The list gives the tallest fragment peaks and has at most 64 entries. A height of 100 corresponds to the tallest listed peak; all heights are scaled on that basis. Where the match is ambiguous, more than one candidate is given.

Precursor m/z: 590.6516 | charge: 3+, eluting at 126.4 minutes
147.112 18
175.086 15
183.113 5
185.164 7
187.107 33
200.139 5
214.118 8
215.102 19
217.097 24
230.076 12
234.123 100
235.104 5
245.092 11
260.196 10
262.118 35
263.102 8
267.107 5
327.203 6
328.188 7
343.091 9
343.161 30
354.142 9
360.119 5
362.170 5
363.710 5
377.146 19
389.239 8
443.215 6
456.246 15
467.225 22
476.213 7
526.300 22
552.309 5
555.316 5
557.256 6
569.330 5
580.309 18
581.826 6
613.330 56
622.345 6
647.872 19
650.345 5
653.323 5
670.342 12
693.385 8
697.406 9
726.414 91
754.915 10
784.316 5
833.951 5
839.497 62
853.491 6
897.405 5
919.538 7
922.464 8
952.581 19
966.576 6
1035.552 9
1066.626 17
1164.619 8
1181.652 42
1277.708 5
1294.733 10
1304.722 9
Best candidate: NFDVIDNLIISHELK
Reliability: high, 99%
Close rivals: none close
Modified residues: none
Calculated monoisotopic mass: 1768.9359 Da
Explained intensity: 77%
Bonds covered: 13 of 14
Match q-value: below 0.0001
Organism: Homo sapiens
Observed mass: 1768.933 Da
Fragment annotation:
a(2)	234.123
y(6)	726.414
y(7)	839.497
y(5)	613.330
y(10)	1181.652
b(2)	262.118
internal DV-28	187.107
internal IDN	343.161
internal ISHE	467.225
y(4)	526.300
y(8)	952.581
b(3)	377.146
y(11)^2	647.872
internal DV	215.102
y(1)	147.112
y(9)	1066.626
internal IDNL	456.246
internal DN	230.076
b(2)-17	245.092
y(11)	1294.733
y(13)^2	754.915
y(2)	260.196
internal SHE	354.142
y(12)^2	697.406
y(10)-17	1164.619
internal FD	263.102
y(3)	389.239
internal DVI	328.188
b(4)	476.213
internal DVID	443.215
y(11)-17	1277.708
internal HE	267.107
b(3)-17	360.119
internal FDV	362.170
y(6)^2	363.710

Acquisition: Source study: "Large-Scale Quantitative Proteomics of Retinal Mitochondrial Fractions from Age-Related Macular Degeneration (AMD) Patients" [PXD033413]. The sample under study is from Homo sapiens. Enzyme used for proteolysis: trypsin. Data acquired on Orbitrap Fusion Lumos.